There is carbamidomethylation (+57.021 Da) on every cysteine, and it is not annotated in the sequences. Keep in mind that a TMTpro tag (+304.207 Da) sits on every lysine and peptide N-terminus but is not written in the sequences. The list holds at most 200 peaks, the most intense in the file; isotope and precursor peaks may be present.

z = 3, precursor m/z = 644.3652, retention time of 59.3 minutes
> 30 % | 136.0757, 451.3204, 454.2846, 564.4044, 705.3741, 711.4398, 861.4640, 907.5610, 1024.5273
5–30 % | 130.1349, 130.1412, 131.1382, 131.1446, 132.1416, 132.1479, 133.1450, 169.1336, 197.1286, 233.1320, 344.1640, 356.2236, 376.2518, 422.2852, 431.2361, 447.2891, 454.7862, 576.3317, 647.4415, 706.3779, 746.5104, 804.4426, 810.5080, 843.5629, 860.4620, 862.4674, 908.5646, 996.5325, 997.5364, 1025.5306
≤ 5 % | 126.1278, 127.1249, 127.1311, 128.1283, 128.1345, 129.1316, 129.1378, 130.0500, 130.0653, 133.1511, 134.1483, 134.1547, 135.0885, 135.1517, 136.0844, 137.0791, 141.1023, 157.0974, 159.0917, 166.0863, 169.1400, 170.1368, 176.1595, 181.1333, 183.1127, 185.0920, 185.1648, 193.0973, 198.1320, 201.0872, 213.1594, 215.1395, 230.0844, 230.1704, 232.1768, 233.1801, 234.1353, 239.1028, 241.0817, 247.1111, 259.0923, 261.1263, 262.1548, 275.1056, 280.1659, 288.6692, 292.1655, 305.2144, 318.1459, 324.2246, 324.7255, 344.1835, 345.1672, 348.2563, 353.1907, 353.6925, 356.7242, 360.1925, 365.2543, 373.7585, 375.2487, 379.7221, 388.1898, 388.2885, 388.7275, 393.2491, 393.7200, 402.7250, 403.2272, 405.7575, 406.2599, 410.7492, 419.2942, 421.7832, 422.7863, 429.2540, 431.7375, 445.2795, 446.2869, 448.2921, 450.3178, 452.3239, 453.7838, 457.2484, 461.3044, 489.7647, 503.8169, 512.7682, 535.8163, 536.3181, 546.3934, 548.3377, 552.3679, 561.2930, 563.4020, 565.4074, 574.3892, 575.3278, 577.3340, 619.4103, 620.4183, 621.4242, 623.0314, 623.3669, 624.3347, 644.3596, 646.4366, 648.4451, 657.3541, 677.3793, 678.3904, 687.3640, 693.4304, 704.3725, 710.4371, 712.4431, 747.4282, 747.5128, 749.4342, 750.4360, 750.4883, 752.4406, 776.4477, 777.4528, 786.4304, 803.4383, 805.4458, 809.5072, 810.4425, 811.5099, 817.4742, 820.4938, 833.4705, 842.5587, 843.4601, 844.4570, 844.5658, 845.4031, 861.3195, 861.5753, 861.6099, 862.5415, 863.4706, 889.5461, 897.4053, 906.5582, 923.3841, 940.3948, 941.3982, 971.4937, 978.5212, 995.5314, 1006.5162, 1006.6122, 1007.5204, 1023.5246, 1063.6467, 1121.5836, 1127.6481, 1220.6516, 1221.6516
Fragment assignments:
451.32: y1 +K
564.40: y2 +I
711.44: y3 +M[Oxidation]
356.22: y3^2
810.51: y4 +V
405.76: y4^2
907.56: y5 +P
454.28: y5^2
535.82: y6^2 +Y
1127.65: y7 +G
376.25: b1 +A
447.29: b2 +A
576.33: b3 +E
705.37: b4 +E
804.44: b5 +V
861.46: b6 +G
1024.53: b7 +Y
1121.58: b8 +P
1220.65: b9 +V
546.39: y2-H2O
647.44: y3-CH4SO
693.43: y3-H2O
324.22: y3-CH4SO^2
746.51: y4-CH4SO
373.76: y4-CH4SO^2
843.56: y5-CH4SO
422.29: y5-CH4SO^2
503.82: y6-CH4SO^2
1063.65: y7-CH4SO
687.36: b4-H2O
786.43: b5-H2O
843.46: b6-H2O
1006.52: b7-H2O
348.26: a1
419.29: a2
548.34: a3
677.38: a4
776.45: a5
833.47: a6
996.53: a7
623.03: precursor-CH4SO^3
157.10: int VG
169.13: int PV-CO
197.13: int PV
201.09: int AE
233.13: int M[Oxidation]I-CO
241.08: int EE-H2O
247.11: int VM[Oxidation]
259.09: int EE
261.13: int M[Oxidation]I
318.15: int GYP
344.16: int PVM[Oxidation]
360.19: int YPV
457.25: int PVM[Oxidation]I
136.08: immonium Y
305.21: intact tag
126.13: reporter
127.12: reporter
127.13: reporter
128.13: reporter
128.13: reporter
129.13: reporter
129.14: reporter
130.13: reporter
130.14: reporter
131.14: reporter
131.14: reporter
132.14: reporter
132.15: reporter
133.15: reporter
133.15: reporter
134.15: reporter
134.15: reporter
135.15: reporter
137.08: immonium Y+i
170.14: int PV-CO+i
198.13: int PV+i
234.14: int M[Oxidation]I-CO+i
324.73: y3-CH4SO^2+i
345.17: int PVM[Oxidation]+i
356.72: y3^2+i
406.26: y4^2+i
422.79: y5-CH4SO^2+i
448.29: b2+i
452.32: y1+i
454.79: y5^2+i
536.32: y6^2+i
565.41: y2+i
577.33: b3+i
623.37: precursor-CH4SO^3+i
648.45: y3-CH4SO+i
706.38: b4+i
712.44: y3+i
747.51: y4-CH4SO+i
777.45: a5+i
805.45: b5+i
811.51: y4+i
844.46: b6-H2O+i
844.57: y5-CH4SO+i
862.47: b6+i
863.47: b6+2i
908.56: y5+i
997.54: a7+i
1007.52: b7-H2O+i
1025.53: b7+i
1221.65: b9+i
Best hit: AAEEVGYPVM[Oxidation]IK
Estimated probability: 99%
Other possibilities: none close
PTMs: oxidation on M10
Formula: C75[13C]14H145N15[15N]4O25S
Theoretical neutral mass: 1930.0731 Da
Backbone bonds with an ion: 11 of 11
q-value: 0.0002

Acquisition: The origin of the sample is Mus musculus. The peptides come from proteins digested with trypsin. These are HCD spectra.